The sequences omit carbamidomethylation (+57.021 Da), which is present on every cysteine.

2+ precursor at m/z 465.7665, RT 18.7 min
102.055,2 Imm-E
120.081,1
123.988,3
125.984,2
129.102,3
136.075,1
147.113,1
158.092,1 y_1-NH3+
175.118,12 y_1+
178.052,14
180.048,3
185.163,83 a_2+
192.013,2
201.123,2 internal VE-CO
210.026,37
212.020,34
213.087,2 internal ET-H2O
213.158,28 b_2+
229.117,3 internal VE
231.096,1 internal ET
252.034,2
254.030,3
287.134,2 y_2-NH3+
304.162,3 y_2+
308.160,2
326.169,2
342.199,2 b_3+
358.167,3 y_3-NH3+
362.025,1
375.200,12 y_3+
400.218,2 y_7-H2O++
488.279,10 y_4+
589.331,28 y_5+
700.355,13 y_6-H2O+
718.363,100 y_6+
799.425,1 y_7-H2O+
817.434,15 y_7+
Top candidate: LVETLAER
ID confidence: near certain
Chemical formula: C40H71N11O14 | Error: +0.3 ppm | Matched intensity: 74% | Bond coverage: 7 of 7 | From protein: Dihydroneopterin aldolase (folB, P28823) | Protein positions: 71-78 | Precursor neutral mass: 929.518 Da | Order not shown by the fragments: none

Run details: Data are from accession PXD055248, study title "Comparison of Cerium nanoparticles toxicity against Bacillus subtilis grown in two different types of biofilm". Organism(s): Bacillus subtilis. Experimental condition: strain: NCIB3610. The digest was prepared with trypsin. MS instrument: Q Exactive.